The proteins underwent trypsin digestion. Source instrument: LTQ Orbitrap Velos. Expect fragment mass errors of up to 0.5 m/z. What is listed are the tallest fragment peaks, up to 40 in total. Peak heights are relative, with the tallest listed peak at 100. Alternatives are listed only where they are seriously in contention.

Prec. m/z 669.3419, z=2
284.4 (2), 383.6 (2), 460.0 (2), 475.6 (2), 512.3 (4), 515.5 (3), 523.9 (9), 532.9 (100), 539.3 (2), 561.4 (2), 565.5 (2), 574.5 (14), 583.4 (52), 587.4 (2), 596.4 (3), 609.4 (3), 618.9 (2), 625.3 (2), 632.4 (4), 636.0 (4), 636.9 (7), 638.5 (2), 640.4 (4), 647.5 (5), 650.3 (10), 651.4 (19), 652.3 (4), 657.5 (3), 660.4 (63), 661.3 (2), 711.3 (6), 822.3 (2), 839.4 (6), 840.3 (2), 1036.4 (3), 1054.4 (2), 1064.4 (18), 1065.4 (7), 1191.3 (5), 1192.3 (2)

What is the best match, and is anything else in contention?
#1 TATPQQAQEVHK, probability 0.99

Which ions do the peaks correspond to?
* 532.9 = y9++
* 660.4 = parent-H2O++
* 583.4 = y10++
* 1064.4 = y9
* 574.5 = y10-H2O++
* 523.9 = y9-H2O++
* 1065.4 = y9 iso1
* 839.4 = y7
* 711.3 = y6
* 1191.3 = b11
* 640.4 = y5
* 512.3 = y4
* 609.4 = b6-H2O
* 1036.4 = b10-H2O
* 1192.3 = b11 iso1
* 1054.4 = b10
* 822.3 = y7-NH3
* 840.3 = y7 iso1

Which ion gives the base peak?
The ion y9++ gives the peak at m/z 532.9; it corresponds to the last 9 residues (PQQAQEVHK), charge 2+.

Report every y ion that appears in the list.
y4, y5, y6, y7, y9 and y10.

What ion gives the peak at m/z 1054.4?
m/z 1054.4, ion b10, the first 10 residues (TATPQQAQEV), charge 1+.